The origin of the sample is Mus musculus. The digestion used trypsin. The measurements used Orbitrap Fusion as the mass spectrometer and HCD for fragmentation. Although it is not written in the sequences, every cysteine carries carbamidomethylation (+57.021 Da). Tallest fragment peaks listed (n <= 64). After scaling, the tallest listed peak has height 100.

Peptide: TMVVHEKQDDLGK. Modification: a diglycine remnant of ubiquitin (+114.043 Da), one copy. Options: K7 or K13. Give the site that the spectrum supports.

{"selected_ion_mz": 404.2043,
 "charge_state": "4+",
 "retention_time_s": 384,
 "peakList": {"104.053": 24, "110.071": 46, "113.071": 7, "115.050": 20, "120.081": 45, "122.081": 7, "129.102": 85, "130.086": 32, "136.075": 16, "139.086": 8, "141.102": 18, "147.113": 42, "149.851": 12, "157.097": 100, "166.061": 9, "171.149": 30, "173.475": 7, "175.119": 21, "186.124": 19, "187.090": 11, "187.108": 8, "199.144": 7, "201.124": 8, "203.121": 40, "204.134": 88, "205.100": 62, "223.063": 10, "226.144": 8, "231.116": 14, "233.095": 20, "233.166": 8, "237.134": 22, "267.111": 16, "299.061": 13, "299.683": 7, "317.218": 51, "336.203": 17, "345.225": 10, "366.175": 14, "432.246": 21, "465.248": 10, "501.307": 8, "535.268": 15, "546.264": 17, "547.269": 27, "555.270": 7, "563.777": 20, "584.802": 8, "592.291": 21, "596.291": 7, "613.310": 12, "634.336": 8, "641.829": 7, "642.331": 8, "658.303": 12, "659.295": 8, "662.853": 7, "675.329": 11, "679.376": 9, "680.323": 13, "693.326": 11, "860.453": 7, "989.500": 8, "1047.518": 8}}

Fits K7, not K13: y1 at 147.113, y2 at 204.134 and y3 at 317.218. Site assignment: K7 (TMVVHEK[GG]QDDLGK).

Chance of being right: 99%
Peaks accounted for:
147.113 → y1
204.134 → y2
317.218 → y3
432.246 → y4
547.269 → y5
675.329 → y6
592.291 → y9^2+
641.829 → y10^2+
233.095 → b2
129.102 → y1-18
130.086 → y1-17
186.124 → y2-18
187.108 → y2-17
658.303 → y6-17
205.100 → a2
336.203 → internal VVH
366.175 → internal VHE
465.248 → internal VVHE
104.053 → imm(M)
110.071 → imm(H)
642.331 → y10^2+ M+1